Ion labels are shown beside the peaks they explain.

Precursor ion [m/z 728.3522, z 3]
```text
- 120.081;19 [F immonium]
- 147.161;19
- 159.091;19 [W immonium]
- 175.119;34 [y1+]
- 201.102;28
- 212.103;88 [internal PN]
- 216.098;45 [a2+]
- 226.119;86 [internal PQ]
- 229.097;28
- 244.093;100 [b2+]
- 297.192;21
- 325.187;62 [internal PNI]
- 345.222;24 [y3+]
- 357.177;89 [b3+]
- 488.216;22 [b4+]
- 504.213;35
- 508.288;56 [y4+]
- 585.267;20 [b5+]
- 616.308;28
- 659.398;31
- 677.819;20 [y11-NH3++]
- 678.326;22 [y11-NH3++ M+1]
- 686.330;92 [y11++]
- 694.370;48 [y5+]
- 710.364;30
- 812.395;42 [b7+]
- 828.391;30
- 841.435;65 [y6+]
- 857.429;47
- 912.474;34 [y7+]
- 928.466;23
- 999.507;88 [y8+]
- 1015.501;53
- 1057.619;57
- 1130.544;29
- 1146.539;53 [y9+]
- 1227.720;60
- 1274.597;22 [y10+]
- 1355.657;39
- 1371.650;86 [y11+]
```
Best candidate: [+57.0215]-GEIMPNIPQM[+15.9949]SAFWYAVR
P(correct): 0.35
Not ruled out: GE[+57.0215]IMPNIPQM[+15.9949]SAFWYAVR, probability 0.15; [+57.0215]-GEIMPNIPQMSAFW[+15.9949]YAVR, probability 0.15; [+57.0215]-GEIM[+15.9949]PNIPQMSAFWYAVR, probability 0.05; something unlisted, probability 0.30
The doubt is over which residue is modified.

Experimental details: In terms of species, the sample is from Homo sapiens. Experimental condition: material: recombinant DNMT3A1 (1-427) in complex with H3Kc36me2 nucleosomes; treatment: EDC/sulfo-NHS cross-linking; extract: gel bands above DNMT3A1 1-427, tryptic digest. The proteins were cleaved with trypsin. MS used: Orbitrap Fusion Lumos.